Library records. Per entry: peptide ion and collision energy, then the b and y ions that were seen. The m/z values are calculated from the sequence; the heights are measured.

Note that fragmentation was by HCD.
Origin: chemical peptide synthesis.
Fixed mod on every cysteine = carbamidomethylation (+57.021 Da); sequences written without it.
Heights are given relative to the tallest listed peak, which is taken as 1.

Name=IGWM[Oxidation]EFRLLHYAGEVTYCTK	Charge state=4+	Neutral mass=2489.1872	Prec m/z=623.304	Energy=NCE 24
mz  RA  Annotation
147.113  0.05  y(1)
171.113  0.11  b(2)
336.655  0.08  y(5)^2
386.189  0.04  y(6)^2
408.191  0.06  y(3)
511.927  0.12  b(12)^3
571.254  0.14  y(4)
573.949  0.16  b(14)^3
640.654  0.04  b(16)^3
650.337  0.15  b(10)^2
672.302  0.27  y(5)
712.008  0.09  y(17)^3
771.371  0.08  y(6)
774.034  0.32  y(18)^3
793.042  1.00  y(19)^3
860.419  0.27  b(14)^2
909.953  0.11  b(15)^2
957.435  0.12  y(8)
1028.472  0.05  y(9)

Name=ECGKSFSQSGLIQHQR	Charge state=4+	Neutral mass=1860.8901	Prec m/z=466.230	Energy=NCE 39
mz  RA  Annotation
175.119  0.50  y(1)
220.622  0.08  y(3)^2
284.651  0.02  y(4)^2
290.081  0.04  b(2)
303.178  0.36  y(2)
341.193  0.22  y(5)^2
397.735  0.05  y(6)^2
426.246  0.11  y(7)^2
434.230  0.12  y(11)^3
440.236  0.78  y(3)
469.762  0.06  y(8)^2
568.295  1.00  y(4)
577.307  0.02  y(10)^2
578.290  0.03  y(15)^3
681.379  0.60  y(5)
694.357  0.02  y(12)^2
794.463  0.11  y(6)
851.485  0.20  y(7)
938.517  0.15  y(8)
1066.575  0.03  y(9)
1153.607  0.03  y(10)

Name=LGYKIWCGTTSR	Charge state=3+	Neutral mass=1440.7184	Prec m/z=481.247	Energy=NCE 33
mz  RA  Annotation
171.113  0.13  b(2)
175.119  0.12  y(1)
262.151  0.07  y(2)
334.176  0.02  b(3)
341.153  0.02  y(6)^2
363.199  0.17  y(3)
381.221  0.02  b(6)^2
461.236  0.01  b(7)^2
462.271  0.38  b(4)
464.246  0.14  y(4)
489.747  0.01  b(8)^2
521.268  0.59  y(5)
554.782  0.27  y(9)^2
575.355  0.07  b(5)
636.314  0.09  y(10)^2
664.824  0.28  y(11)^2
681.298  0.51  y(6)
761.434  0.04  b(6)
867.378  1.00  y(7)
921.465  0.01  b(7)
980.462  0.56  y(8)
1108.557  0.05  y(9)

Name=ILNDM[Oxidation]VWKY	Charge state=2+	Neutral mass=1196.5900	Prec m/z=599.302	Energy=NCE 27
mz  RA  Annotation
182.081  0.10  y(1)
227.175  0.30  b(2)
310.176  0.30  y(2)
341.218  0.04  b(3)
456.245  0.03  b(4)
486.218  0.02  y(7)^2
496.255  0.16  y(3)
508.765  0.01  b(8)^2
542.760  0.07  y(8)^2
595.324  0.05  y(4)
603.281  0.03  b(5)
702.349  0.08  b(6)
742.359  0.06  y(5)
857.386  0.12  y(6)
888.428  0.08  b(7)
971.429  1.00  y(7)
1016.523  0.02  b(8)
1084.513  0.35  y(8)

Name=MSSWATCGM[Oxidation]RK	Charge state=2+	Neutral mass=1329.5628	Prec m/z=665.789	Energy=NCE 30
mz  RA  Annotation
219.080  0.22  b(2)
306.112  0.08  b(3)
513.236  0.25  y(8)^2
556.752  0.57  y(9)^2
600.268  0.34  y(10)^2
667.301  0.12  y(5)
768.349  0.53  y(6)
839.386  1.00  y(7)
1025.466  0.13  y(8)

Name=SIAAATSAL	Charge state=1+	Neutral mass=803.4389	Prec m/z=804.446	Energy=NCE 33
mz  RA  Annotation
132.102  0.03  y(1)
201.123  0.44  b(2)
203.139  0.14  y(2)
272.160  1.00  b(3)
290.171  0.09  y(3)
343.198  0.75  b(4)
391.219  0.09  y(4)
414.235  0.33  b(5)
462.256  0.05  y(5)
515.282  0.20  b(6)
602.314  0.04  b(7)

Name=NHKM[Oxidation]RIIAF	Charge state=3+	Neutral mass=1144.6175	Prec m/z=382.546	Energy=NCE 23
mz  RA  Annotation
166.086  0.56  y(1)
237.123  0.11  y(2)
252.109  0.07  b(2)
342.174  0.02  b(5)^2
350.207  0.01  y(3)
398.716  0.09  b(6)^2
447.765  0.03  y(7)^2
455.258  0.27  b(7)^2
490.777  1.00  b(8)^2
516.295  0.02  y(8)^2

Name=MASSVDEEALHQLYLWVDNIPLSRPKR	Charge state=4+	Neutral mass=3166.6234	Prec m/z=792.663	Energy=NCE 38
mz  RA  Annotation
175.119  0.90  y(1)
203.085  1.00  b(2)
215.138  0.02  y(5)^3
278.688  0.02  y(4)^2
290.117  0.28  b(3)
377.149  0.05  b(4)
399.235  0.01  y(10)^3
400.267  0.25  y(3)
427.272  0.32  y(7)^2
476.217  0.02  b(5)
483.814  0.07  y(8)^2
540.835  0.79  y(9)^2
556.368  0.03  y(4)
598.349  0.19  y(10)^2
647.883  0.24  y(11)^2
712.401  0.15  y(17)^3
740.923  0.39  y(12)^2
773.774  0.04  y(19)^3
797.465  0.23  y(13)^2
816.789  0.03  y(20)^3
853.537  0.26  y(7)
859.803  0.03  y(21)^3
878.996  0.34  y(14)^2
898.145  0.07  y(22)^3
931.168  0.06  y(23)^3
935.539  0.39  y(15)^2
960.179  0.03  y(24)^3
989.189  0.07  y(25)^3
999.568  0.45  y(16)^2
1068.097  0.51  y(17)^2
1080.664  0.20  y(9)
1124.639  0.20  y(18)^2
1160.158  0.18  y(19)^2
1195.691  0.06  y(10)
1224.679  0.08  y(20)^2
1289.200  0.03  y(21)^2
1294.759  0.03  y(11)
1346.714  0.12  y(22)^2
1593.922  0.02  y(13)

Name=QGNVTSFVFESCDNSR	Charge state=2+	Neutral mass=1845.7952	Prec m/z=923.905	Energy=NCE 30
mz  RA  Annotation
175.119  0.04  y(1)
186.087  0.14  b(2)
300.130  0.34  b(3)
376.194  0.16  y(3)
399.199  0.18  b(4)
491.221  0.04  y(4)
500.246  0.03  b(5)
651.252  0.06  y(5)
734.347  0.04  b(7)
738.284  0.47  y(6)
867.326  0.26  y(7)
1014.395  1.00  y(8)
1113.463  0.64  y(9)
1260.531  0.39  y(10)
1347.563  0.51  y(11)
1448.611  0.53  y(12)
1547.679  0.06  y(13)

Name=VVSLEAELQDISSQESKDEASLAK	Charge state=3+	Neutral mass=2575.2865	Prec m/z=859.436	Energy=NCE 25
mz  RA  Annotation
147.113  0.03  y(1)
199.144  0.80  b(2)
218.150  0.05  y(2)
286.176  0.34  b(3)
331.234  0.02  y(3)
399.260  0.06  b(4)
418.266  0.03  y(4)
431.237  0.01  y(8)^2
474.753  0.01  y(9)^2
489.303  0.03  y(5)
528.303  0.14  b(5)
539.275  0.01  y(10)^2
599.340  0.05  b(6)
603.304  0.01  y(11)^2
618.346  0.03  y(6)
646.820  0.04  y(12)^2
690.336  0.10  y(13)^2
728.383  0.05  b(7)
733.373  0.03  y(7)
746.878  0.07  y(14)^2
804.392  0.15  y(15)^2
841.467  0.03  b(8)
861.468  0.01  y(8)
868.421  0.25  y(16)^2
924.963  0.28  y(17)^2
948.500  0.03  y(9)
969.525  0.01  b(9)
989.484  0.29  y(18)^2
1025.003  0.61  y(19)^2
1077.542  0.02  y(10)
1080.021  0.01  b(20)^2
1084.552  0.01  b(10)
1089.524  0.52  y(20)^2
1146.066  0.15  y(21)^2
1189.582  1.00  y(22)^2
1205.601  0.01  y(11)
1239.116  0.04  y(23)^2
1292.633  0.02  y(12)
1379.665  0.05  y(13)
1492.749  0.01  y(14)
1607.776  0.02  y(15)
1735.834  0.01  y(16)